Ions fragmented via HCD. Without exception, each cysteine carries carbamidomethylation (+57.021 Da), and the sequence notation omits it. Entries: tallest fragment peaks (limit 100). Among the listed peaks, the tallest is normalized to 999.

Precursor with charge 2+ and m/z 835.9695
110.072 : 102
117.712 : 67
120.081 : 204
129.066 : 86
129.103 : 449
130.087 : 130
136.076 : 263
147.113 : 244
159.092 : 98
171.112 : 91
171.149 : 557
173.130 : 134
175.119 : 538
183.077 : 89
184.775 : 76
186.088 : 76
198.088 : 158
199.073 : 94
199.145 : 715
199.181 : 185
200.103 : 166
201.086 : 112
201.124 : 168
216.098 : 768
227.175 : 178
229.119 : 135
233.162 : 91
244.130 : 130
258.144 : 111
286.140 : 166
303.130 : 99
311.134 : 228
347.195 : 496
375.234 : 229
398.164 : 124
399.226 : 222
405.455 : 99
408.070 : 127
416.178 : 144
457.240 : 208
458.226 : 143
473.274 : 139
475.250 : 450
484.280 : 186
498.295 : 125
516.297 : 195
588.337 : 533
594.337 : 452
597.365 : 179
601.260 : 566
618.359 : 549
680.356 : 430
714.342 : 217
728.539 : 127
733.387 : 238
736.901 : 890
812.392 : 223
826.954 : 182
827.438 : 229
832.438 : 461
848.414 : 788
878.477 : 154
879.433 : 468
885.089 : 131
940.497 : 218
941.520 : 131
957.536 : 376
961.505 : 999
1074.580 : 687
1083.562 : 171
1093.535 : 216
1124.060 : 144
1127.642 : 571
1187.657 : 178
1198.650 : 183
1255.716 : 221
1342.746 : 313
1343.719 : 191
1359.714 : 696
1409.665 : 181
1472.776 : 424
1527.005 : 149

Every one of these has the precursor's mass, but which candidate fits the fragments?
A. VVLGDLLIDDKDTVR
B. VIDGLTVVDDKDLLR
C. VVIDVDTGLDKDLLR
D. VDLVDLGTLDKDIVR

A, VVLGDLLIDDKDTVR. The b and y ion matches total 15 for A, 2 for B, 6 for C and 1 for D.

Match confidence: 0.99
Fragment annotation:
mz,ion
175.12,y1
375.23,y3
618.36,y5
733.39,y6
848.41,y7
961.51,y8
1074.58,y9
1187.66,y10
594.34,y10++
1359.71,y12
680.36,y12++
736.90,y13++
199.15,b2
484.28,b5
597.37,b6
171.15,a2
826.95,prec-H2O++
286.14,int(LGD)
399.23,int(LGDL)